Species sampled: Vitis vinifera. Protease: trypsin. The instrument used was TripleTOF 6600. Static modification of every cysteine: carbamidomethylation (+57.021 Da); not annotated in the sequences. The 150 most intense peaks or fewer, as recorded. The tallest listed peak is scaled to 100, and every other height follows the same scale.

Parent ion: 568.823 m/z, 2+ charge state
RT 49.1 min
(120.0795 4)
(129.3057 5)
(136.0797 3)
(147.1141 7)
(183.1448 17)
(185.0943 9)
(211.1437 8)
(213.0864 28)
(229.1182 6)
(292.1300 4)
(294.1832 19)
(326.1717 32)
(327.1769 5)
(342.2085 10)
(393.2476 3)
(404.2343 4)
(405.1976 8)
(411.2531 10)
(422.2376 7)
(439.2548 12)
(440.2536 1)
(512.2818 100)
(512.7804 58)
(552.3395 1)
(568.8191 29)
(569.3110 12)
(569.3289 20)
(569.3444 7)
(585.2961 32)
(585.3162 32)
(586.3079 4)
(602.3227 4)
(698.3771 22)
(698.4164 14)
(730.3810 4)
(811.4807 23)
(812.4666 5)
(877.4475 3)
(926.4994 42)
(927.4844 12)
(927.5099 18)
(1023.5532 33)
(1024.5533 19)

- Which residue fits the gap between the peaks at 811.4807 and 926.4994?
  A difference of 115.0187 is observed; it matches aspartate (D), residue mass 115.0269.

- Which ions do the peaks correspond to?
  147.1141: y1+ +K
294.1832: y2+ +F
422.2376: y3+ +Q
585.2961: y4+ +Y
698.3771: y5+ +I
811.4807: y6+ +L
926.4994: y7+ +D
1023.5532: y8+ +P
512.2818: y8++
211.1437: b2+ +IP
326.1717: b3+ +D
439.2548: b4+ +L
552.3395: b5+ +I
404.2343: y3-H2O+
183.1448: a2+
568.8191: precursor++
185.0943: PD-CO internal
213.0864: PD internal
229.1182: DL internal
292.1300: YQ internal
342.2085: DLI internal
602.3227: PDLIY internal
730.3810: PDLIYQ internal
120.0795: immonium F
327.1769: b3+ 13C
440.2536: b4+ 13C
512.7804: y8++ 13C
569.3110: precursor++ 13C
569.3289: precursor++ 13C
586.3079: y4+ 13C
927.5099: y7+ 13C
1024.5533: y8+ 13C

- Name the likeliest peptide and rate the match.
    IPDLIYQFK, 99%

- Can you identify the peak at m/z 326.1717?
  m/z 326.1717 is b3+: the first 3 residues (IPD), charge 1+.

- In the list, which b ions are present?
  b2, b3, b4 and b5.

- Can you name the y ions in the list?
  y1, y2, y3, y4, y5, y6, y7 and y8.